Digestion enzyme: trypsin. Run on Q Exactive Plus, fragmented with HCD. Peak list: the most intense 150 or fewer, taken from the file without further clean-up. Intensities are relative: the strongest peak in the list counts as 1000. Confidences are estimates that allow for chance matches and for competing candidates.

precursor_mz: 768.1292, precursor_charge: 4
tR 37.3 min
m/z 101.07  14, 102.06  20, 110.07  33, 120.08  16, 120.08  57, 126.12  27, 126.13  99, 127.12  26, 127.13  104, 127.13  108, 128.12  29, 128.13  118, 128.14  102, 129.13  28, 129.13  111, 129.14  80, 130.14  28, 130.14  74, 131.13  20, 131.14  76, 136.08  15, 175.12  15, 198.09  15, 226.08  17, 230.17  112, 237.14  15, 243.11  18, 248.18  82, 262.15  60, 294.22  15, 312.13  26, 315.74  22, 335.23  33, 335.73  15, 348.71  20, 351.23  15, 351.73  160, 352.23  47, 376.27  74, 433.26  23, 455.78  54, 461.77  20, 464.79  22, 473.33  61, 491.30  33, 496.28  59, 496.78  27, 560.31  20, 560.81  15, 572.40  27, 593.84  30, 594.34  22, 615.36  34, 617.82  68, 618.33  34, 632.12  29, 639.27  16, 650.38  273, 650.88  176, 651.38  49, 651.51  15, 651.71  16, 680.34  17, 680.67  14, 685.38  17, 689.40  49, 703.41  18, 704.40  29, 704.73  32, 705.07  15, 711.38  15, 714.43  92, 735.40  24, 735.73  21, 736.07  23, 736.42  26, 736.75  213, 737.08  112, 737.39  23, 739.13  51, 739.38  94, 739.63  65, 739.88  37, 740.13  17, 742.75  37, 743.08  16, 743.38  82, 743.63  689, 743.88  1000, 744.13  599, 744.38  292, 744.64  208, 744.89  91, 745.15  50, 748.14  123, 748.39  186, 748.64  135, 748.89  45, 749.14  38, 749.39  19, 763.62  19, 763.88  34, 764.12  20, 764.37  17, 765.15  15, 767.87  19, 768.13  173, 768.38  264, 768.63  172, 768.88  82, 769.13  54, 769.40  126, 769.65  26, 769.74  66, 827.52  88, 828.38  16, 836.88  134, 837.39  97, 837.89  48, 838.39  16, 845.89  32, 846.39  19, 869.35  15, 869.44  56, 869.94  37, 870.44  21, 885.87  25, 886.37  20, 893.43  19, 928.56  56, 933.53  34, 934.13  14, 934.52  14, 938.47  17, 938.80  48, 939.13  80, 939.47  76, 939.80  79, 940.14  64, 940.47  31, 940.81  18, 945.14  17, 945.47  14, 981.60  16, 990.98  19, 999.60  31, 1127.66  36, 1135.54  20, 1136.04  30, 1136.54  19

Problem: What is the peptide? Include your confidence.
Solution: [+229.1629]-K[+229.1629]DYGS[+79.9663]QDC[+57.0215]YDIPRPFPSEK[+229.1629] (prob. 99%)

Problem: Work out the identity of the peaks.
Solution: 743.88 -> prec-H3PO4++++ M+1 | 743.63 -> prec-H3PO4++++ | 744.13 -> prec-H3PO4++++ M+2 | 744.38 -> prec-H3PO4++++ M+3 | 650.38 -> y(9)++ | 768.38 -> prec++++ M+1 | 650.88 -> y(9)++ M+1 | 768.13 -> prec++++ | 768.63 -> prec++++ M+2 | 351.73 -> b(2)++ | 836.88 -> b(10)-H3PO4++ | 128.13 -> reporter ion | 230.17 -> whole tag | 129.13 -> reporter ion | 127.13 -> reporter ion | 127.13 -> reporter ion | 128.14 -> reporter ion | 126.13 -> reporter ion | 837.39 -> b(10)-H3PO4++ M+1 | 768.88 -> prec++++ M+3 | 129.14 -> reporter ion | 131.14 -> reporter ion | 376.27 -> y(1) | 130.14 -> reporter ion | 617.82 -> b(7)-H3PO4++ | 496.28 -> b(5)-H3PO4++ | 120.08 -> immonium F | 869.44 -> y(12)++ | 651.38 -> y(9)++ M+2 | 689.40 -> y(4) | 837.89 -> b(10)-H3PO4++ M+2 | 352.23 -> b(2)++ M+1 | 869.94 -> y(12)++ M+1 | 763.88 -> prec-NH3++++ | 618.33 -> b(7)-H3PO4++ M+1 | 933.53 -> y(6) | 1136.04 -> y(17)-H3PO4++ M+1 | 593.84 -> y(8)++ | 128.12 -> reporter ion | 129.13 -> reporter ion | 130.14 -> reporter ion | 126.12 -> reporter ion | 496.78 -> b(5)-H3PO4++ M+1 | 127.12 -> reporter ion | 885.87 -> b(10)++ | 433.26 -> b(3)++ | 594.34 -> y(8)++ M+1 | 870.44 -> y(12)++ M+2 | 131.13 -> reporter ion | 560.31 -> b(6)-H3PO4++ | 886.37 -> b(10)++ M+1 | 1135.54 -> y(17)-H3PO4++ | 461.77 -> b(4)++ | 764.12 -> prec-NH3++++ M+1 | 763.62 -> prec-H2O++++ | 990.98 -> y(14)++ | 1136.54 -> y(17)-H3PO4++ M+2 | 893.43 -> b(11)-H3PO4++ | 764.37 -> prec-NH3++++ M+2 | 838.39 -> b(10)-H3PO4++ M+3 | 294.22 -> b(1)++ | 136.08 -> immonium Y | 560.81 -> b(6)-H3PO4++ M+1

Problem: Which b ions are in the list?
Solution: b1, b2, b3, b4 and b10.

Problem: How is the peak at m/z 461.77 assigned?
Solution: The peak at m/z 461.77 belongs to b(4)++, i.e. the first 4 residues (KDYG), charge 2+.